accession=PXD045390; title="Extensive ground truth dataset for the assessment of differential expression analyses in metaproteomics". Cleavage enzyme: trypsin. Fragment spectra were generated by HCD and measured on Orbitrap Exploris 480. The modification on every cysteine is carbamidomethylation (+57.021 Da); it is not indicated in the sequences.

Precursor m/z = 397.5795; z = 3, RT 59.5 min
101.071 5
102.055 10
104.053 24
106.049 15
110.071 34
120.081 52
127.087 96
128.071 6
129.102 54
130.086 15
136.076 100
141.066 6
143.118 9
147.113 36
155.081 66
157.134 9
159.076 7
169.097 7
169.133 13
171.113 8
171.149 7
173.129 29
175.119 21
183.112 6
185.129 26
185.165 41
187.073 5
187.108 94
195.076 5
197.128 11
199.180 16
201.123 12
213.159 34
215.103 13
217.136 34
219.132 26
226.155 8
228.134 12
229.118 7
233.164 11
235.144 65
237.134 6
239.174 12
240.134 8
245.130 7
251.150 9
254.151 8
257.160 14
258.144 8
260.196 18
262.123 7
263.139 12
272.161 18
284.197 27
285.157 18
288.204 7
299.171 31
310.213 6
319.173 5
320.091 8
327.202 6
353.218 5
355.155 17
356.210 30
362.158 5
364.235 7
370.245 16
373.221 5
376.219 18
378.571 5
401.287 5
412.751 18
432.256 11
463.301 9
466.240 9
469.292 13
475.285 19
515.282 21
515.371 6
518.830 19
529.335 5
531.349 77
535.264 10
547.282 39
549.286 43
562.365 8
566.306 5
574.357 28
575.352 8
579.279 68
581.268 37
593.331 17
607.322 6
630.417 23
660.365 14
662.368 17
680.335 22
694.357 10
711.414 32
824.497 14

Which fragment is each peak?
147.113  y1 +K
376.219  y3 +TQ
475.285  y4 +V
574.357  y5 +V
711.414  y6 +H
356.210  y6 2+
824.497  y7 +I
412.751  y7 2+
469.292  y8 2+ +L
518.830  y9 2+ +V
378.571  y10 3+ +P
155.081  b2 +GP
254.151  b3 +V
129.102  y1-H2O
130.086  y1-NH3
257.160  y2-H2O
258.144  y2-NH3
127.087  a2
226.155  a3
310.213  int(PVL)
364.235  int(LIH)
463.301  int(VLIH)
101.071  immonium Q
110.071  immonium H

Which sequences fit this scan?
GPVLIHVVTQK (99%)